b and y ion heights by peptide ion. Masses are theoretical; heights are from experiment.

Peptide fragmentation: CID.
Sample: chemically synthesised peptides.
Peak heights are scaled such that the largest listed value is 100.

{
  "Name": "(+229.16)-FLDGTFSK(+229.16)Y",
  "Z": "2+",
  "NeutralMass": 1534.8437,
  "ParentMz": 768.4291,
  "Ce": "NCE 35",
  "peak_mz": [605.350,931.509,677.892,1046.536,377.239,1159.620,490.323,626.371,773.440,539.339,662.371,910.487,874.487,997.519],
  "rel": [100,100,31,20,17,16,10,10,6,5,5,5,4,3],
  "ion": ["b3","y6","b8++","y7","b1","y8","b2","y3","y4","y2","b4","b6","y5","b7"]
}

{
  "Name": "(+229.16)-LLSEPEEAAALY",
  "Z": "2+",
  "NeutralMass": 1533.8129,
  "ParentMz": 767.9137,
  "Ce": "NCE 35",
  "peak_mz": [1240.662,295.165,1169.625,672.413],
  "rel": [100,50,50,25],
  "ion": ["b10","y2","b9","b4"]
}

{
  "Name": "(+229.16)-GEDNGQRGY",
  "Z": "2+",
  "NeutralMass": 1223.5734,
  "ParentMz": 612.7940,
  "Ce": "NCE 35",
  "peak_mz": [531.261,694.327,580.284,493.746,522.257,830.384,416.234,523.262,645.304,395.204,469.702,239.103,702.326,809.354,182.081,405.180,938.396,986.485,287.192],
  "rel": [100,57,53,23,19,10,8,8,7,5,4,3,3,3,2,2,2,2,1],
  "ion": ["b3","y6","y5","b7++","b8++","b6","b2","y4","b4","y3","y8++","y2","b5","y7","y1","y7++","y8","b7","b1"]
}

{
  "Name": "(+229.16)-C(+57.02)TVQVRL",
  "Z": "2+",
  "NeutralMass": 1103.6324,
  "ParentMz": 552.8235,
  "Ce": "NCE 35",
  "peak_mz": [487.276,718.376,817.444,590.317,715.446,491.249,390.201,515.330,614.398,387.271,288.203],
  "rel": [100,71,37,35,26,20,17,14,10,5,3],
  "ion": ["b6++","b4","b5","b3","y6","b2","b1","y4","y5","y3","y2"]
}

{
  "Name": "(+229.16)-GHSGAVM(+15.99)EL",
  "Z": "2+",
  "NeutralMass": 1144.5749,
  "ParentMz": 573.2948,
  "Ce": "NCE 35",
  "peak_mz": [507.747,443.226,738.410,369.708,639.341,408.180,320.174,424.251,885.445,511.283,284.656,722.339,635.307],
  "rel": [100,65,39,20,16,15,10,8,6,4,3,3,1],
  "ion": ["b8++","b7++","b6","b6++","b5","y3","b5++","b2","b7","b3","b4++","y7","y6"]
}

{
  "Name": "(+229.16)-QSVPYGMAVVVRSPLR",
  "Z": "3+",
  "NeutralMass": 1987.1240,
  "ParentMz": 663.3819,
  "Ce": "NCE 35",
  "peak_mz": [907.513,722.908,815.958,544.329,861.467,641.382,772.443,445.261,472.288,758.929,802.445,358.229,1063.544,850.971,628.389,804.445,992.507,498.819,826.526,385.256,592.850,564.340,727.457,463.301,674.382,925.594,1162.613,413.767,314.698,364.232,996.631,1261.681,1360.750,1444.809,288.203,1184.693],
  "rel": [100,74,70,53,45,40,22,21,21,17,17,16,13,11,10,10,10,8,8,7,7,6,6,5,5,4,4,3,2,2,2,2,2,2,1,1],
  "ion": ["b15++","y13++","y15++","b3","b6","b4","y14++","b2","y4","b12++","b13++","b1","b8","b14++","y5","b5","b7","y9++","y7","y3","y11++","y10++","y6","y8++","y12++","y8","b9","y7++","y5++","y6++","y9","b10","b11","y13","y2","y11"]
}

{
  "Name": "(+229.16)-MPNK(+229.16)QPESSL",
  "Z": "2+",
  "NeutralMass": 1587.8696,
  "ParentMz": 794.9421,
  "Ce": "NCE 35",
  "peak_mz": [1228.673,642.363,529.315,685.879,729.395,361.211,1057.623,614.840,532.261,929.564,1017.578,572.306,660.320,577.841,1131.621,458.263],
  "rel": [100,90,47,47,45,40,40,24,19,11,6,4,3,2,2,1],
  "ion": ["y9","b7++","b5++","b8++","b9++","b1","b5","y9++","y5","b4","y7","b3","y6","b6++","y8","b2"]
}

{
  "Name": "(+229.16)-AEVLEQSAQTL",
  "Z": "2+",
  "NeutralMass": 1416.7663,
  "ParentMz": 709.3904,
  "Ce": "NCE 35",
  "peak_mz": [529.318,1057.573,899.504,1185.631,771.445,519.277,642.402,361.208,647.336,986.536,233.150,776.378,889.463],
  "rel": [100,100,89,89,56,44,44,33,33,33,22,22,22],
  "ion": ["b3","b8","b6","b9","b5","y5","b4","y3","y6","b7","y2","y7","y8"]
}

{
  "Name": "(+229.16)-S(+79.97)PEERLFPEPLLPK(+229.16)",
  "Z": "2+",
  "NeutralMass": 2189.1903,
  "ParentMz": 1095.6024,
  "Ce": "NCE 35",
  "peak_mz": [897.522,473.328,907.968,1022.645,796.549,1021.492,376.276,908.408,1169.713,784.474,1794.036,586.413,1168.560,1438.898,1717.876,1394.656,859.442,719.953,752.307,1282.797,1567.941,397.169,746.358,623.264,925.592,1604.792,1814.929,802.900,848.995,697.831,585.360,641.902,699.497,511.826,633.310,1265.613,1491.708,494.221,584.784,1696.984],
  "rel": [100,97,80,58,50,40,38,31,30,25,20,19,19,18,18,17,16,14,14,12,11,10,9,8,8,8,8,6,6,5,4,4,4,3,3,3,3,2,2,1],
  "ion": ["y13++","y2","b13++","y7","y5","b6","y1","b5","y8","y11++","y13","y3","b7","y10","b12","b9","b12++","y10++","b4","y9","y11","b1","b10++","b3","y6","b11","b13","b11++","y12++","b9++","y8++","y9++","y4","y7++","b8++","b8","b10","b2","b7++","y12"]
}

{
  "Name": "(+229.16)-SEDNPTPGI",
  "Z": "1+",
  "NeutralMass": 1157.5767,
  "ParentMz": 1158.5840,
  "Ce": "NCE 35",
  "peak_mz": [873.415,561.272,675.315,772.367,1027.489,446.245,598.320,970.468],
  "rel": [100,75,53,14,14,7,2,2],
  "ion": ["b6","b3","b4","b5","b8","b2","y6","b7"]
}

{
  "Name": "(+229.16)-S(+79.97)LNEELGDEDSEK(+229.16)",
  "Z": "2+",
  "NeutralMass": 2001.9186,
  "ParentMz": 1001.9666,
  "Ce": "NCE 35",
  "peak_mz": [592.350,836.420,1121.552,376.276,1167.513,1411.583,882.381,1250.595,707.377,1008.468,753.338,951.447,1493.680,1379.638,1296.556,1606.765,624.296,1052.486,397.169,1627.657,505.318,690.322,504.738,625.801,747.344,1498.615],
  "rel": [100,83,42,36,35,32,25,25,19,18,17,16,15,13,12,11,10,8,6,6,5,3,1,1,1,1],
  "ion": ["y3","y5","y8","y1","b8","b10","b5","y9","y4","y7","b4","y6","y11","y10","b9","y12","b3","b7","b1","b12","y2","y10++","y7++","y9++","y11++","b11"]
}

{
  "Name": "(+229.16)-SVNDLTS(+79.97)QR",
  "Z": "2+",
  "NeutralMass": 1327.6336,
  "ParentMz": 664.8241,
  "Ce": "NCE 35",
  "peak_mz": [645.341,303.178,799.335,684.308,571.224,859.472,758.425,416.271,286.115,530.314,1154.529,470.176,913.378,1012.446,317.202,457.192],
  "rel": [100,36,34,26,14,11,9,8,5,5,5,4,3,3,2,2],
  "ion": ["b4","y2","y6","y5","y4","b6","b5","b2","y4++","b3","b8","y3","y7","y8","b1","y7++"]
}

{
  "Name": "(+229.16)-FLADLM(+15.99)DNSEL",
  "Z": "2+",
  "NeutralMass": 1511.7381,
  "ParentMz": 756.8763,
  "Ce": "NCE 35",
  "peak_mz": [561.360,936.506,1165.576,789.471,724.282,1252.608,676.387,490.323,952.393,577.246,377.239,1051.533,1023.430,1136.514,348.177,837.366,261.145,462.219,1381.651],
  "rel": [100,100,88,80,60,56,44,40,40,32,28,28,16,16,12,12,8,8,4],
  "ion": ["b3","b6","b8","b5","y6","b9","b4","b2","y8","y5","b1","b7","y9","y10","y3","y7","y2","y4","b10"]
}

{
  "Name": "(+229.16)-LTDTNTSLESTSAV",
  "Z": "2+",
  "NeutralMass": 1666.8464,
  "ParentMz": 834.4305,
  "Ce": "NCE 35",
  "peak_mz": [1204.626,1075.583,593.278,875.467,464.235,962.499,1291.658,1392.706,706.362,774.419,793.394],
  "rel": [100,86,43,43,29,29,29,29,14,14,14],
  "ion": ["b9","b8","y6","b6","y5","b7","b10","b11","y7","b5","y8"]
}